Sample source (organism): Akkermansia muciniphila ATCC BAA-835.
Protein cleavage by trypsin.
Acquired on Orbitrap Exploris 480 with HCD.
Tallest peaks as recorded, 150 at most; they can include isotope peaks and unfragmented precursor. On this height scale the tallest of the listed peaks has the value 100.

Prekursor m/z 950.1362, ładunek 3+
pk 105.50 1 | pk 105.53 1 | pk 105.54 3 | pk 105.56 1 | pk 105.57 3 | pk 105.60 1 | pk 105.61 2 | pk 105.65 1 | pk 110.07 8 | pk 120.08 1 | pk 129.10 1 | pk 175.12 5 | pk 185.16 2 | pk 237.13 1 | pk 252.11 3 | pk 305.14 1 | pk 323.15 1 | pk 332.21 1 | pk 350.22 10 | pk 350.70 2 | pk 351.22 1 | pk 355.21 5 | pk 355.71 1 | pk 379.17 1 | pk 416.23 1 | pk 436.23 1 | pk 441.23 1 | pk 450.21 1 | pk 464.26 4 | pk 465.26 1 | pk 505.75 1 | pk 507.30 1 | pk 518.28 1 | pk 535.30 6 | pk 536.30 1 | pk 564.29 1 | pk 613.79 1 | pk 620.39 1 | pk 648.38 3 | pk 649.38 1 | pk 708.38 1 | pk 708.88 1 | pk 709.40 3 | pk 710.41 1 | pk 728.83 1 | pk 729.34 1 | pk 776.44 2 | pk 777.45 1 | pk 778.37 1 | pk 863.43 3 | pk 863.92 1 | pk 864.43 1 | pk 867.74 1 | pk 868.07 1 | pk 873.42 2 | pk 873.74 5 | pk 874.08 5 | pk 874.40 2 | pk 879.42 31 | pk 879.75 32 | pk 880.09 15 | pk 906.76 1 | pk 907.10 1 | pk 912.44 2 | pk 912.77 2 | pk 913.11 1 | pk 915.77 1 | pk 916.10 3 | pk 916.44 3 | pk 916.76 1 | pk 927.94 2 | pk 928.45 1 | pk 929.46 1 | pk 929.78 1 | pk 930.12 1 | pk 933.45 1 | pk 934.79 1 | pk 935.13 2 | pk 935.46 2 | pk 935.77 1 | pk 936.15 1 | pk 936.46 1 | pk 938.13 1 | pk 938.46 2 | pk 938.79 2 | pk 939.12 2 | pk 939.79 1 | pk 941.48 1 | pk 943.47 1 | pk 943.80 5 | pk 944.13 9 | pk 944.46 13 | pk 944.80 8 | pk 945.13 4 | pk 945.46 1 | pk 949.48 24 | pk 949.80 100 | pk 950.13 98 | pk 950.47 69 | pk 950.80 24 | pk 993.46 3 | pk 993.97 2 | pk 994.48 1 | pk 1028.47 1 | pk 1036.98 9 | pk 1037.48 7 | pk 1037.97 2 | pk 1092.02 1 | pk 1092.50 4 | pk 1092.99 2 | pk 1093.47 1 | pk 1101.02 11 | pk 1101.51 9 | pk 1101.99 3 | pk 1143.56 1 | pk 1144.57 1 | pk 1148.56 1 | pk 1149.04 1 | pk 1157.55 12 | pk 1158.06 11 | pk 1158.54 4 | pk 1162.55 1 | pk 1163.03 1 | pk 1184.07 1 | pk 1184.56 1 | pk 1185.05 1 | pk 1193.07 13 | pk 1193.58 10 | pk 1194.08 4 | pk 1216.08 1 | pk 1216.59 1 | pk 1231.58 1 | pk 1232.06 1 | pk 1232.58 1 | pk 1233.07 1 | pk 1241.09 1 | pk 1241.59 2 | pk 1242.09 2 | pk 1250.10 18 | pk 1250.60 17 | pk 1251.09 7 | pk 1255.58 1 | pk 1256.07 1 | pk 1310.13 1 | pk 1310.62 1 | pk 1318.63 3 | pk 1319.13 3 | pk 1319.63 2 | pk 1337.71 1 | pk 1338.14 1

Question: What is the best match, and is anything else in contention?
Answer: LVHNALQSMEGIVTESEEGDSRYKR
How sure: very high
Could also be: none

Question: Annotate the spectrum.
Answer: 950.13 -> precursor^3; 950.47 -> precursor^3 13C; 879.75 -> y23^3 13C; 879.42 -> y23^3; 950.80 -> precursor^3 13C2; 1250.10 -> y22^2; 1250.60 -> y22^2 13C; 880.09 -> y23^3 13C2; 944.46 -> precursor-H2O^3 13C; 1193.07 -> y21^2; 1157.55 -> y20^2; 1158.06 -> y20^2 13C; 1101.02 -> y19^2; 1193.58 -> y21^2 13C; 350.22 -> b3; 1036.98 -> y18^2; 944.13 -> precursor-H2O^3; 944.80 -> precursor-H2O^3 13C2; 110.07 -> Imm-H; 1251.09 -> y22^2 13C2; 1037.48 -> y18^2 13C; 535.30 -> b5; 355.21 -> y5^2; 175.12 -> y1; 1194.08 -> y21^2 13C2; 945.13 -> precursor-H2O^3 13C3; 464.26 -> b4; 1092.50 -> y19-NH3^2; 252.11 -> int(HN); 648.38 -> b6; 863.43 -> y15^2; 1319.13 -> y23^2 13C; 1318.63 -> y23^2; 993.46 -> y17^2; 709.40 -> y5; 1241.59 -> y22-NH3^2; 912.77 -> y24^3 13C; 1037.97 -> y18^2 13C2; 912.44 -> y24^3; 1242.09 -> y22-NH3^2 13C; 927.94 -> y16^2; 993.97 -> y17^2 13C; 776.44 -> b7; 185.16 -> a2; 1319.63 -> y23^2 13C2; 863.92 -> y15^2 13C; 332.21 -> b3-H2O; 441.23 -> y7^2; 928.45 -> y16^2 13C; 323.15 -> int(HNA); 355.71 -> y5^2 13C; 536.30 -> b5 13C; 1184.56 -> y21-NH3^2; 913.11 -> y24^3 13C2; 436.23 -> int(HNAL); 505.75 -> y8^2; 1149.04 -> y20-NH3^2; 613.79 -> y10^2; 507.30 -> a5; 864.43 -> y15^2 13C2; 778.37 -> y13^2; 351.22 -> b3 13C; 1241.09 -> y22-H2O^2; 649.38 -> b6 13C; 1028.47 -> y18-NH3^2; 728.83 -> y12^2; 518.28 -> b5-NH3; 237.13 -> int(VH); 620.39 -> a6; 729.34 -> y12^2 13C; 710.41 -> y5 13C; 465.26 -> b4 13C; 1184.07 -> y21-H2O^2; 1148.56 -> y20-H2O^2